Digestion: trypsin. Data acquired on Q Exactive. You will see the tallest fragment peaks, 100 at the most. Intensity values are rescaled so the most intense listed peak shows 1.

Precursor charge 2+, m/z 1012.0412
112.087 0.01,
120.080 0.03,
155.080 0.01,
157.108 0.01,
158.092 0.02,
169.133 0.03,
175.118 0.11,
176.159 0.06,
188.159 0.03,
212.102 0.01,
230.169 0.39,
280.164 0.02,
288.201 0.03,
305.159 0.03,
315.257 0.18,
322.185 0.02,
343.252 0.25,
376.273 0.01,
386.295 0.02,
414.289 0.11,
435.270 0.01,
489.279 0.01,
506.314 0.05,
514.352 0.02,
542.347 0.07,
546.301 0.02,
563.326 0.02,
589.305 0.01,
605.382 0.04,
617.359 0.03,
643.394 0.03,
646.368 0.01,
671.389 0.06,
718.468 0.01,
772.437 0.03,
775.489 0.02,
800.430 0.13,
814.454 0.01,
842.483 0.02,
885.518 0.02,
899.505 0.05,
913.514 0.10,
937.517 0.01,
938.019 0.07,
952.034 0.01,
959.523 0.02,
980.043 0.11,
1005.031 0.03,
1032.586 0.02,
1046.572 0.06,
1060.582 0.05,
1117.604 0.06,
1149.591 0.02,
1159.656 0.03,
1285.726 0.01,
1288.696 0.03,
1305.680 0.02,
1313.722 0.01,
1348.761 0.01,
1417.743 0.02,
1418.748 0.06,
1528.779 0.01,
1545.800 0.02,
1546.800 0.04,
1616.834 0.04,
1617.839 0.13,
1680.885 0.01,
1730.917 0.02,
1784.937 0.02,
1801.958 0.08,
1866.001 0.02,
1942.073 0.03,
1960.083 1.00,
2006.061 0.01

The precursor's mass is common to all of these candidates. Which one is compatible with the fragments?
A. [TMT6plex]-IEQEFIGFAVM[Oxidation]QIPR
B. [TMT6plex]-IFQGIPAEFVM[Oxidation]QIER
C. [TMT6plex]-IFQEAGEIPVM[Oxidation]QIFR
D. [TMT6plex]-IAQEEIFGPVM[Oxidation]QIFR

(D)
b and y ions matched to peaks: 3 for A, 2 for B, 7 for C and 13 for D.

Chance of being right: 99%
Peak identities: imm R-NH3 (112.087); imm F (120.080); y1-H2O+ (157.108); y1-NH3+ (158.092); y1+ (175.118); cleaved tag (230.169); y2-NH3+ (305.159); a1+ (315.257); y2+ (322.185); b1+ (343.252); a2+ (386.295); b2+ (414.289); y3+ (435.270); a3+ (514.352); b3+ (542.347); y4-NH3+ (546.301); y4+ (563.326); a4+ (643.394); y5-CH4SO+ (646.368); b4+ (671.389); a5+ (772.437); b5+ (800.430); y7-CH4SO+ (842.483); a6+ (885.518); y8-CH4SO+ (899.505); b6+ (913.514); precursor-CH4SO++ (980.043); a7+ (1032.586); y9-CH4SO+ (1046.572); b7+ (1060.582); b8+ (1117.604); y10-CH4SO+ (1159.656); a10+ (1285.726); y11-CH4SO+ (1288.696); b10+ (1313.722); y12-CH4SO+ (1417.743); y13-CH4SO+ (1545.800); y14-CH4SO+ (1616.834)